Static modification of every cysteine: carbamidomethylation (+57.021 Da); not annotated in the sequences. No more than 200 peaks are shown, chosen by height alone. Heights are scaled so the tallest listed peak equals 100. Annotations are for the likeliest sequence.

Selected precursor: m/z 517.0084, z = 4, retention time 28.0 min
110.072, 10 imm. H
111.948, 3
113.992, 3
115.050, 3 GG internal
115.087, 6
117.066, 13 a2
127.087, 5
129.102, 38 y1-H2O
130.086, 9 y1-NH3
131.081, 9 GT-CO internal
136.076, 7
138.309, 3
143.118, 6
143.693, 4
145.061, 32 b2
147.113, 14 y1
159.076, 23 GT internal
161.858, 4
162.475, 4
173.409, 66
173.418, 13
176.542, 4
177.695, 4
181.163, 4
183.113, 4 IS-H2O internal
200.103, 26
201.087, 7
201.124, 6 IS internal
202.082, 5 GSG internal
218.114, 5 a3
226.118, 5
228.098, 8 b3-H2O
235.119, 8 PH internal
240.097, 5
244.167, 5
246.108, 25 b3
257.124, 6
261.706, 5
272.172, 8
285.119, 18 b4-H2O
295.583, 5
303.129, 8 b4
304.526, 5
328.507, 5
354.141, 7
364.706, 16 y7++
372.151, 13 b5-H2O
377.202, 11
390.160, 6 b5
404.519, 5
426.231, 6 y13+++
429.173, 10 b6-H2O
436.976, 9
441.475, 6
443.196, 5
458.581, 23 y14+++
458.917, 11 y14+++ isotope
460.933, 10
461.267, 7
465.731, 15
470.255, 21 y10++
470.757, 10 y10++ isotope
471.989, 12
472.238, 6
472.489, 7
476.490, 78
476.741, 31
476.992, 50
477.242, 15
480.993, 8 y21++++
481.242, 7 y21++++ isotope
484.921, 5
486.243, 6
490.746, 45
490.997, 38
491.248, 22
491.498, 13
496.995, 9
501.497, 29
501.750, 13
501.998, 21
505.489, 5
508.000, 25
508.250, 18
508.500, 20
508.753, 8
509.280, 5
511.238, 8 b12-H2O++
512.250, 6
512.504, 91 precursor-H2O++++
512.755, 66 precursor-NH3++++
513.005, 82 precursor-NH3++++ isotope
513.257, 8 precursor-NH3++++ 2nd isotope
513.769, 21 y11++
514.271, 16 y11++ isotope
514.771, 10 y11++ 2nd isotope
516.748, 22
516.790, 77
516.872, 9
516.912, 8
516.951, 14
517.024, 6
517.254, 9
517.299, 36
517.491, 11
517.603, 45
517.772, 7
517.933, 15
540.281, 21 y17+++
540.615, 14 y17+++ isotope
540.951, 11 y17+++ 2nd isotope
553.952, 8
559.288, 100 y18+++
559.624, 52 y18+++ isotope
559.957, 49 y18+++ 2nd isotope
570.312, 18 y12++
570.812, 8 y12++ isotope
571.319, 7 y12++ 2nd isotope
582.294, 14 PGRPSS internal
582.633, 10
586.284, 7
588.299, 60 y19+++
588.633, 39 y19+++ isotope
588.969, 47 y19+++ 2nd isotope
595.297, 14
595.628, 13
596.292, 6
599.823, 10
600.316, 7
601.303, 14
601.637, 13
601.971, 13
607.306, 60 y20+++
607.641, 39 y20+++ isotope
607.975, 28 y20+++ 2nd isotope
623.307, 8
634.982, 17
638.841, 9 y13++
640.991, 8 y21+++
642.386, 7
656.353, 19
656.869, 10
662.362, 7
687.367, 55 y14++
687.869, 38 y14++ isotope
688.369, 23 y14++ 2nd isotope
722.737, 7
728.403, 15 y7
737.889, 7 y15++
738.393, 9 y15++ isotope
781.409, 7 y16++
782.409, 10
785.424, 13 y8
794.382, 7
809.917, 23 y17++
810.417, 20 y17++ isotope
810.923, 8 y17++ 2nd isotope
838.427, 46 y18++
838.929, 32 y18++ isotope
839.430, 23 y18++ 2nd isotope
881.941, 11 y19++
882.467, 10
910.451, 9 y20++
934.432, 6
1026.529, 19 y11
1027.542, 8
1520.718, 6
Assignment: SGTGSGGSTPHISGPGPGRPSSK
Assignment confidence: 0.99
Mods: none | Molecular formula: C84H137N29O32 | Mass error: +2.9 ppm | Share of listed intensity explained: 56% | Bonds covered: 15 of 22 | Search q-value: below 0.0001 | Species: Homo sapiens | Observed mass: 2064.004 Da | Residues whose order the peaks leave open: S1-G2, G14-P15, P17-S22

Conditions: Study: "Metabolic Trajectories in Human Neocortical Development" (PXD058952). The sample was taken from Homo sapiens. Proteolytic enzyme: trypsin. Instrument used: Orbitrap Fusion. Fragmentation used: HCD.